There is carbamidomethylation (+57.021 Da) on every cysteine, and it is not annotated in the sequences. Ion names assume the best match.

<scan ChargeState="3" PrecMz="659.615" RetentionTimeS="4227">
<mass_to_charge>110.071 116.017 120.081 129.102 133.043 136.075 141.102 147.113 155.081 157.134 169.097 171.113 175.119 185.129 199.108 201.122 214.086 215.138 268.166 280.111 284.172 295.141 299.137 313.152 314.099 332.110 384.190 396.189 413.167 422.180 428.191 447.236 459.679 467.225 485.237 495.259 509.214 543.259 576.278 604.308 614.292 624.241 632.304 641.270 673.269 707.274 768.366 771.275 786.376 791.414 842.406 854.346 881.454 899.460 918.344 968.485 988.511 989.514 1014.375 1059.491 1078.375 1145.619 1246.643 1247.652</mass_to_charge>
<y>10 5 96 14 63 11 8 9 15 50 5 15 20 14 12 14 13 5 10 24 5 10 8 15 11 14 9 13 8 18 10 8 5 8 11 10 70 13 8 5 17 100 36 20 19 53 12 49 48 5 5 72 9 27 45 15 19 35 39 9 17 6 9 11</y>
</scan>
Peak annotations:
175.119	y1
422.180	y3
509.214	y4
624.241	y5
771.275	y6
918.344	y7
459.679	y7 2+
1078.375	y8
673.269	y11 2+
169.097	b2
384.190	b4
485.237	b5
632.304	b6
786.376	b8
899.460	b9
1059.491	b10
707.274	y6-CH4SO
854.346	y7-CH4SO
1014.375	y8-CH4SO
641.270	y11-CH4SO 2+
467.225	b5-H2O
614.292	b6-H2O
768.366	b8-H2O
881.454	b9-H2O
141.102	a2
604.308	a6
155.081	internal-PG
171.113	internal-GL
268.166	internal-PGL
295.141	internal-PSQ-H2O
313.152	internal-PSQ
120.081	imm F
133.043	imm C(cam)
Match: APSQTFPGLCFM(ox)DSSCR
Reliability: confident, 99%
Modifications: oxidation on M12
Theoretical neutral mass: 1975.8227 Da
Bond coverage: 12 of 16
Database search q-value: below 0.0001
Stretches of unproven order: A1-P2, S3-Q4, P7-G8, S15-C16

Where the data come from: The origin of the sample is Solanum lycopersicum. Protease: trypsin. Spectra from Q Exactive.